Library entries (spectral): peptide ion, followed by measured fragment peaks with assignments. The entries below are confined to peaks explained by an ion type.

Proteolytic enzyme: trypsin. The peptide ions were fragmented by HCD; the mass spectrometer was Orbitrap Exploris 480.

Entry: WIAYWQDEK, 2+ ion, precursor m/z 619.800
101.071(137) "imm. Q"
102.055(190) "imm. E"
129.103(688) "y1-H2O"
130.087(198) "y1-NH3"
136.077(790) "imm. Y"
147.113(557) "y1"
159.092(4053) "imm. W"
207.114(175) "AY-CO internal"
235.109(143) "AY internal"
258.147(494) "y2-H2O"
272.177(10000) "a2"
276.157(854) "y2"
300.172(1838) "b2"
315.146(487) "WQ internal"
348.194(155) "IAY internal"
350.153(276) "YW internal"
371.209(699) "b3"
373.134(174) "QDE internal"
391.185(1436) "y3"
421.191(390) "AYW internal"
430.173(596) "WQD internal"
501.232(506) "y4-H2O"
502.218(878) "y4-NH3"
506.280(120) "a4"
519.244(1212) "y4"
534.273(158) "b4"
549.252(173) "AYWQ internal"
559.220(270) "WQDE internal"
593.240(250) "YWQD internal"
688.295(139) "y5-NH3"
705.324(2542) "y5"
868.391(2313) "y6"
939.426(9829) "y7"
1052.509(1484) "y8"
How sure: 0.99